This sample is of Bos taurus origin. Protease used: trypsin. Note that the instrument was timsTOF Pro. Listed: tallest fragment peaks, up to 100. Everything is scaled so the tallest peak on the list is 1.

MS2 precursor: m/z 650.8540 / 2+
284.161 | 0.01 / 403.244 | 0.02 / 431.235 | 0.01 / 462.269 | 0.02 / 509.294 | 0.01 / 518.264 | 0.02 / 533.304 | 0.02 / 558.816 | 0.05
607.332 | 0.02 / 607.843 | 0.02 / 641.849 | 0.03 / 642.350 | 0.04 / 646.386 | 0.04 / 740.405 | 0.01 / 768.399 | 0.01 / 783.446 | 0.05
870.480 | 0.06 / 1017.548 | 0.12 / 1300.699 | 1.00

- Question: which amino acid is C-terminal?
  Arginine, written R.

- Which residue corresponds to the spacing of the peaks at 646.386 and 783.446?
  It works out to 137.060, which fits histidine (H) (residue mass 137.059).

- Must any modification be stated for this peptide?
  Modifications to report: none.

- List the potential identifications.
  SPVFSHLASSLR
Estimated confidence: very high, 99%

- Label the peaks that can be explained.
  462.269 y4
533.304 y5
646.386 y6
783.446 y7
870.480 y8
1017.548 y9
558.816 y10 2+
607.332 y11 2+
284.161 b3
431.235 b4
518.264 b5
768.399 b7
740.405 a7
641.849 p-H2O 2+
642.350 p-NH3 2+
1300.699 p

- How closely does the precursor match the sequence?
  Calculation gives m/z 650.8540, hence an error of -0.1 ppm.

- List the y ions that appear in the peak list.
  y4, y5, y6, y7, y8, y9, y10 and y11.

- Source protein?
  Uncharacterized protein (LOC100337390, A0AAA9RZT1), residues 915 to 926; the same sequence is also encoded elsewhere (other genes: 8).